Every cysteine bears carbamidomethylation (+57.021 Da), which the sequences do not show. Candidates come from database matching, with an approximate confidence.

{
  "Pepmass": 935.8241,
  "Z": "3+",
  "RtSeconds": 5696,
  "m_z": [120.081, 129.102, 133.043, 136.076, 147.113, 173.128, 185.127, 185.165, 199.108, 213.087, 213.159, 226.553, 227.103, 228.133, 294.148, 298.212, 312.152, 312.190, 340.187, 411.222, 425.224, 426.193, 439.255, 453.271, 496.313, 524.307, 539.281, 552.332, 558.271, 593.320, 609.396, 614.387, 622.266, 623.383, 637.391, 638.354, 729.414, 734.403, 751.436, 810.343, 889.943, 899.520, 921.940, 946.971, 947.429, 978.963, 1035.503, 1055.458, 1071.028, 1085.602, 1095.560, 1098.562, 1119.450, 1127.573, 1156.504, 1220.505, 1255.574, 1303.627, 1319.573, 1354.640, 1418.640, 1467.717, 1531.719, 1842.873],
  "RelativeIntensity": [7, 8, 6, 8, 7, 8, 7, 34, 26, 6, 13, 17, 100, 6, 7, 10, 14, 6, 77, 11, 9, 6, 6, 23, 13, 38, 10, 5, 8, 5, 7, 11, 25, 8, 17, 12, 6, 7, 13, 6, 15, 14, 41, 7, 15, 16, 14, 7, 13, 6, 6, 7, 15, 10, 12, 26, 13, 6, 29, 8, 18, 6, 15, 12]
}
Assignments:
m/z 147.113: y1+
m/z 294.148: y2+
m/z 622.266: y5+
m/z 810.343: y7+
m/z 1119.450: y10+
m/z 1220.505: y11+
m/z 1319.573: y12+
m/z 1418.640: y13+
m/z 1531.719: y14+
m/z 1842.873: y17+
m/z 921.940: y17++
m/z 978.963: y18++
m/z 1035.503: y19++
m/z 1071.028: y20++
m/z 1127.573: y21++
m/z 213.159: b2+
m/z 439.255: b4+
m/z 129.102: y1-H2O+
m/z 558.271: y5-CH4SO+
m/z 1055.458: y10-CH4SO+
m/z 1156.504: y11-CH4SO+
m/z 1255.574: y12-CH4SO+
m/z 1354.640: y13-CH4SO+
m/z 1467.717: y14-CH4SO+
m/z 889.943: y17-CH4SO++
m/z 1095.560: y21-CH4SO++
m/z 185.165: a2+
m/z 298.212: int. ILA
m/z 340.187: int. IPE
m/z 453.271: int. IPEI
m/z 524.307: int. PEILA
m/z 637.391: int. PEILAL
m/z 133.043: Imm-C(cam)
Peptide candidates:
#1 VIPEILALNPDVLVVTGDHSTPCAM(ox)K - 0.50
#2 VLPEILALNPDVLVVTGDHSTPCAM(ox)K - 0.50
The I/L forms fit the peaks equally well.

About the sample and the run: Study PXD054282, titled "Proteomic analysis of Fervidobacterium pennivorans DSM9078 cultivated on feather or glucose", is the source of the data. Sample from Fervidobacterium pennivorans DSM 9078. The sample: strain: DSM 9078; genome: CP003260. The protease here was trypsin. Run on Orbitrap Exploris 480.